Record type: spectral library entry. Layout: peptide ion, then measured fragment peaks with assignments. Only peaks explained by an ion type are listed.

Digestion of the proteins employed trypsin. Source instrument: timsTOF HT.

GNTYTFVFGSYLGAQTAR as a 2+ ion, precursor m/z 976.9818
347.210:7 [y(3)+] 418.168:8 [b(4)-H2O+] 475.269:9 [y(4)+] 519.228:15 [b(5)-H2O+] 537.235:9 [b(5)+]
546.299:15 [y(5)+] 603.322:55 [y(6)+] 666.294:16 [b(6)-H2O+] 684.304:34 [b(6)+] 716.403:39 [y(7)+]
766.342:36 [b(7)-NH3+] 783.375:28 [b(7)+] 879.470:11 [y(8)+] 930.422:16 [b(8)+] 966.503:24 [y(9)+]
969.439:6 [b(9)-H2O+] 987.463:9 [b(9)+] 1023.516:66 [y(10)+] 1170.593:49 [y(11)+] 1269.664:15 [y(12)+]
1350.637:6 [b(12)+] 1517.768:6 [y(14)+] 1680.834:17 [y(15)+] 1952.951:100 [precursor+]
Reliability: 0.99

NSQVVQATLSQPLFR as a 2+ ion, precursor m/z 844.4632
312.133:9 [b(3)-H2O+] 315.166:7 [internal-SQV] 330.141:39 [b(3)+] 412.183:12 [b(4)-NH3+] 429.210:92 [b(4)+]
500.285:5 [a(5)+] 511.254:8 [b(5)-NH3+] 528.277:42 [b(5)+] 532.326:100 [y(4)+] 639.306:10 [b(6)-NH3+]
656.336:28 [b(6)+] 660.380:32 [y(5)+] 710.344:12 [b(7)-NH3+] 727.374:17 [b(7)+] 747.417:42 [y(6)+]
810.406:9 [b(8)-H2O+] 811.394:7 [b(8)-NH3+] 860.500:19 [y(7)+] 923.489:14 [b(9)-H2O+] 941.513:7 [b(9)+]
961.547:66 [y(8)+] 1032.585:57 [y(9)+] 1142.635:6 [y(10)-H2O+] 1156.601:5 [b(11)+] 1160.645:52 [y(10)+]
1259.707:41 [y(11)+] 1358.779:9 [y(12)+] 1468.828:11 [y(13)-H2O+] 1486.839:15 [y(13)+] 1573.877:5 [y(14)+]
1687.917:70 [precursor+]
Reliability: 0.99

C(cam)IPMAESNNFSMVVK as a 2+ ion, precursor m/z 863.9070
246.129:6 [a(2)+] 274.121:1 [b(2)+] 300.137:2 [internal-PMA] 563.318:1 [y(5)+] 573.252:3 [b(5)+]
855.388:2 [precursor-NH3++] 938.471:1 [y(8)+] 1025.506:3 [y(9)+] 1154.558:1 [y(10)+] 1225.584:3 [y(11)+]
1453.686:100 [y(13)+] 1566.776:1 [y(14)+]
Reliability: 0.99